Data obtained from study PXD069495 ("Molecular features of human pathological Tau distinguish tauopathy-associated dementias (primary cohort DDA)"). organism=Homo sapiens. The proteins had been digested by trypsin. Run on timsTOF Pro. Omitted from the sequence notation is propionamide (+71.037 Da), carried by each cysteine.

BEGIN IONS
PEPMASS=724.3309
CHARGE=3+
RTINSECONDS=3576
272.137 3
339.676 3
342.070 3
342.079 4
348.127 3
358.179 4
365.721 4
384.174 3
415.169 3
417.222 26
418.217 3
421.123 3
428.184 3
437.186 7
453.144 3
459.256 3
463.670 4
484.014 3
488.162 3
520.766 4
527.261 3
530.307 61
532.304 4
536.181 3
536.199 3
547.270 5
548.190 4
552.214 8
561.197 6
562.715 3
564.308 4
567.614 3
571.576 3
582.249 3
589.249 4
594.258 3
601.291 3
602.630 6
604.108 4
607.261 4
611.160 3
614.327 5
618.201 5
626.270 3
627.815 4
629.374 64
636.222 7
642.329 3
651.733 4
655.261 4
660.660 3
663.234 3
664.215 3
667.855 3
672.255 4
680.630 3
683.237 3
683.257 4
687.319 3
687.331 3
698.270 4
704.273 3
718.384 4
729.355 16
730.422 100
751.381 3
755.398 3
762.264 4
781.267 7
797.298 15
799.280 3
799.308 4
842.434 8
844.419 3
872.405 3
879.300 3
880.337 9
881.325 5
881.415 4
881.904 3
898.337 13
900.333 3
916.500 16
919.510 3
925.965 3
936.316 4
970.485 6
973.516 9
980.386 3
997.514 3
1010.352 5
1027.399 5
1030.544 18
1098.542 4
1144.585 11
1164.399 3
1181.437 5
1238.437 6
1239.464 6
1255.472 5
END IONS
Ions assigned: y3 at 417.222, y4 at 530.307, y5 at 629.374, y6 at 730.422, y6^2+ at 365.721, y7 at 916.500, y8 at 973.516, y9 at 1030.544, y10 at 1144.585, b3 at 437.186, b4 at 552.214, b5 at 683.257, b6 at 797.298, b7 at 898.337, b8 at 1027.399, b11 at 1255.472, y2-17 at 272.137, b7-18 at 880.337, b7-17 at 881.325, b8-17 at 1010.352, b10-17 at 1181.437, b11-17 at 1238.437, a5 at 655.261, internal CDM at 421.123, internal YCD at 453.144
Likeliest peptide: VYCDMNTENGGWTVIQNR [0.99]
Elemental formula: C91H139N27O31S2
Mass error: +6.3 ppm
Share of listed intensity explained: 58%
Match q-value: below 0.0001
Neutral mass: 2169.971 Da
Residues whose order the peaks leave open: V1-C3, Q16-R18